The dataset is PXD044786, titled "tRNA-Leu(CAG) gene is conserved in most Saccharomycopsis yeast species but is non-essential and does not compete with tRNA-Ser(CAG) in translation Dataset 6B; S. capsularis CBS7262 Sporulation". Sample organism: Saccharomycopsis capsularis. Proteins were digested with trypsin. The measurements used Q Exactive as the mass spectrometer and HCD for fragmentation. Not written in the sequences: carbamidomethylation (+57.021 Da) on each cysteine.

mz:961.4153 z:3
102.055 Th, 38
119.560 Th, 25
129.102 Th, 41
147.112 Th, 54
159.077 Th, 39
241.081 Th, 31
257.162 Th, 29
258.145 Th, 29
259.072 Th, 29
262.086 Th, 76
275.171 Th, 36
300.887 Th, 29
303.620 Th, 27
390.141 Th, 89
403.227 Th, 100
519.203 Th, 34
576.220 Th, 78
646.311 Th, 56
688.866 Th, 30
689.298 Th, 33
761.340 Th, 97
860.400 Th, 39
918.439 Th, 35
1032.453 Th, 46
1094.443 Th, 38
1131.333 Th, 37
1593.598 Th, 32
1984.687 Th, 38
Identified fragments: imm(E) at 102.055, y1-H2O at 129.102, y1 at 147.112, internal-TG at 159.077, b2 at 262.086, b3 at 390.141, b4 at 576.220, b5 at 689.298, y7 at 761.340, y8 at 860.400, y10 at 1032.453
First choice: M(ox)NQWLEM(ox)EIGITGGEEDGVNNEAADK (highly likely)
Calculated mass: 2881.2382 Da
Precursor error: -4.9 ppm
Matched intensity: 50%
Cleavages seen: 8 of 25
Order not fixed by the main ion series: M1-N2, E6-E16, D17-G18, N20-D25